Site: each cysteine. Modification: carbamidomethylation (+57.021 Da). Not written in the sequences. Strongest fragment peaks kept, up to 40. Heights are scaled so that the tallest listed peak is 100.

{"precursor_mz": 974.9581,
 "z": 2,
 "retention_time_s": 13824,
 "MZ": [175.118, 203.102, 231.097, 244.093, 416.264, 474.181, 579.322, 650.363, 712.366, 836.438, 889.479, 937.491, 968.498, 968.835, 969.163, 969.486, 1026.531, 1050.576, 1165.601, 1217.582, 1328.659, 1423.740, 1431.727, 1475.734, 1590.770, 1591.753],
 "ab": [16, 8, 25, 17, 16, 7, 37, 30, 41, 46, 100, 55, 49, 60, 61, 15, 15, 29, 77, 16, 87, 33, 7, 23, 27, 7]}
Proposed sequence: TEQDFYDLTWAYLQR
Conf.: almost certain
Other candidates: none
Error: +0.7 ppm
Matched intensity: 55%
Bonds covered: 12 of 14
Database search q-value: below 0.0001
Taxon: Pseudomonas putida
Neutral mass: 1947.902 Da
Order not fixed by the main ion series: T1-E2, L13-Q14
Fragment ions:
y10 1328.659
y9 1165.601
y7 937.491
y6 836.438
y4 579.322
y5 650.363
y8 1050.576
y12 1590.770
b2 231.097
y11 1475.734
int. QD 244.093
y1 175.118
y3 416.264
a2 203.102
b4 474.181

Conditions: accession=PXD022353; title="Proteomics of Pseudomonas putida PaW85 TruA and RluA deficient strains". This one is from Pseudomonas putida KT2440. Recorded for this sample: strain: PaW85 (KT2440 isogenic); material: whole cells; genotype: truA deletion; medium: M9 glucose + casamino acids; time: mid-log phase. Digest: trypsin. Analysis was carried out on LTQ Orbitrap XL.